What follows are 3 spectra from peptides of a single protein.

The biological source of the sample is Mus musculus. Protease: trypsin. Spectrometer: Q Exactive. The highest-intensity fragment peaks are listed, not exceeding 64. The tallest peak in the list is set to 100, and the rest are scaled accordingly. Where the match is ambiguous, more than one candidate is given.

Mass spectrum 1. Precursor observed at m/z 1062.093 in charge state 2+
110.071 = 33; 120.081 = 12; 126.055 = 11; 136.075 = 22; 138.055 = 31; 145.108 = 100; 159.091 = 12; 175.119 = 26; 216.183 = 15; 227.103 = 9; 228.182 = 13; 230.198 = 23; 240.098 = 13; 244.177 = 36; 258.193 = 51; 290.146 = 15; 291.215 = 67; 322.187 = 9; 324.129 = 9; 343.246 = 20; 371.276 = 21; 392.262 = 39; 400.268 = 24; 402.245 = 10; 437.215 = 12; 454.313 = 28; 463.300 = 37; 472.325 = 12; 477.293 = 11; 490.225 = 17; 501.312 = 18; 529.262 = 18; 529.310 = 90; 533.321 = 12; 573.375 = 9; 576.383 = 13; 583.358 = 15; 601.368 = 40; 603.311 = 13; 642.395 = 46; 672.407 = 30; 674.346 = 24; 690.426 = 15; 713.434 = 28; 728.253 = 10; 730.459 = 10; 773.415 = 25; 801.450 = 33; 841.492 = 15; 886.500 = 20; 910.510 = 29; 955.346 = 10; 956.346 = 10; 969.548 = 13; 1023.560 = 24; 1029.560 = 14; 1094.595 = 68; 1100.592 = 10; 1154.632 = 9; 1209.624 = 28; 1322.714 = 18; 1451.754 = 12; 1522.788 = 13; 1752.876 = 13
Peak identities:
291.215 → y1 +K[iTRAQ4plex]
392.262 → y2 +T
463.300 → y3 +A
576.383 → y4 +L
690.426 → y5 +N
910.510 → y7 +GY
1154.632 → y9 +MI
244.177 → b1 +[iTRAQ4plex]-V
343.246 → b2 +V
400.268 → b3 +G
529.310 → b4 +E
642.395 → b5 +L
713.434 → b6 +A
841.492 → b7 +Q
969.548 → b8 +Q
1100.592 → b9 +M
216.183 → a1
501.312 → a4
136.075 → immonium Y
145.108 → whole tag
Assignment: [iTRAQ4plex]-VVGELAQQMIGYNLATK[iTRAQ4plex]
Confidence in the match: almost certain, 99%

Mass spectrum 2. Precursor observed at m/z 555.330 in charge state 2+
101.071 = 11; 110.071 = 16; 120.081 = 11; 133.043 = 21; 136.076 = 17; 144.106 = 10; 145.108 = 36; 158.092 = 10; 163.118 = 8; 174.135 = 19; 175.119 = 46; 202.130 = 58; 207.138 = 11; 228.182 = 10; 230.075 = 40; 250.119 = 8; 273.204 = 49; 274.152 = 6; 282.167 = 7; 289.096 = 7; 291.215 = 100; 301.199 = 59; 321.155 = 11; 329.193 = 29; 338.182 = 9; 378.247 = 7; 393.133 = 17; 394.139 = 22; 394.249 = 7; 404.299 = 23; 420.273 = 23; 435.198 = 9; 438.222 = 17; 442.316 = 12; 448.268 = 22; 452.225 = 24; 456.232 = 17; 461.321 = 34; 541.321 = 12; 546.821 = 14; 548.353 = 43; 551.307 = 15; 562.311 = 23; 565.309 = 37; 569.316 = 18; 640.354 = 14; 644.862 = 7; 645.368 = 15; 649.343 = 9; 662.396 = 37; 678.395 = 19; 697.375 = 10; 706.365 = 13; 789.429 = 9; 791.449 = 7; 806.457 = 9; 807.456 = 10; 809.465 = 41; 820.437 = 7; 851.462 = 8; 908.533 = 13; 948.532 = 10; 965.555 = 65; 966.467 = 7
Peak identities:
291.215 → y1 +K[iTRAQ4plex]
404.299 → y2 +L
461.321 → y3 +G
548.353 → y4 +S
662.396 → y5 +N
809.465 → y6 +F
908.533 → y7 +V
202.130 → b1 +[iTRAQ4plex]-G
301.199 → b2 +V
448.268 → b3 +F
562.311 → b4 +N
649.343 → b5 +S
706.365 → b6 +G
645.368 → y5-NH3
791.449 → y6-H2O
174.135 → a1
273.204 → a2
420.273 → a3
546.821 → precursor-NH3 2+
120.081 → immonium F
145.108 → whole tag
Assignment: [iTRAQ4plex]-GVFNSGLK[iTRAQ4plex]
Confidence in the match: almost certain, 99%

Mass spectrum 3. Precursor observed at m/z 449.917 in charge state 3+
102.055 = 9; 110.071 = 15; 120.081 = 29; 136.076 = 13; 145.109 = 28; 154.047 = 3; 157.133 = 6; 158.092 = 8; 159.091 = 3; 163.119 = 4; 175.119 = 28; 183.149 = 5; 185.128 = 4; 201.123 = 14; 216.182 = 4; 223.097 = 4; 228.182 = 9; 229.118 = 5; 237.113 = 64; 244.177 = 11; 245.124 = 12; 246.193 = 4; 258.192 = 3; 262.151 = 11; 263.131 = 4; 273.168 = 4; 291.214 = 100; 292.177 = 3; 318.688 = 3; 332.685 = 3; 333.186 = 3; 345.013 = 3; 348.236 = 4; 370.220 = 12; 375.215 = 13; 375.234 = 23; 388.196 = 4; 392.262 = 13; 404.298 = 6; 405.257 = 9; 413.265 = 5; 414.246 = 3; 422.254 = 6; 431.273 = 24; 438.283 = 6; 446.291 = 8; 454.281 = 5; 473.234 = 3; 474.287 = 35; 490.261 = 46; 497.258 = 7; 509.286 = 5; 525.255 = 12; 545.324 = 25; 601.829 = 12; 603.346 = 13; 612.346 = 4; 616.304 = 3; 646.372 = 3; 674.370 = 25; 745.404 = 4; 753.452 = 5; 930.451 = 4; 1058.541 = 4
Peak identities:
175.119 → y1 +R
262.151 → y2 +S
375.234 → y3 +I
490.261 → y4 +D
603.346 → y5 +L
244.177 → b1 +[iTRAQ4plex]-V
375.215 → b2 +M
474.287 → b3 +V
545.324 → b4 +A
674.370 → b5 +E
745.404 → b6 +A
158.092 → y1-NH3
245.124 → y2-NH3
473.234 → y4-NH3
216.182 → a1
446.291 → a3
646.372 → a5
102.055 → immonium E
145.109 → whole tag
Assignment: [iTRAQ4plex]-VMVAEALDISR
Confidence in the match: almost certain, 99%

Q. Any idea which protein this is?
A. Succinate--CoA ligase [GDP-forming] subunit beta, mitochondrial (Suclg2, Q9Z2I8).

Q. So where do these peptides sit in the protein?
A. GVFNSGLK (95-102), VVGELAQQMIGYNLATK (113-129), VMVAEALDISR (141-151).

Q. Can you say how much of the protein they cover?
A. 36 of 433 residues covered (8%).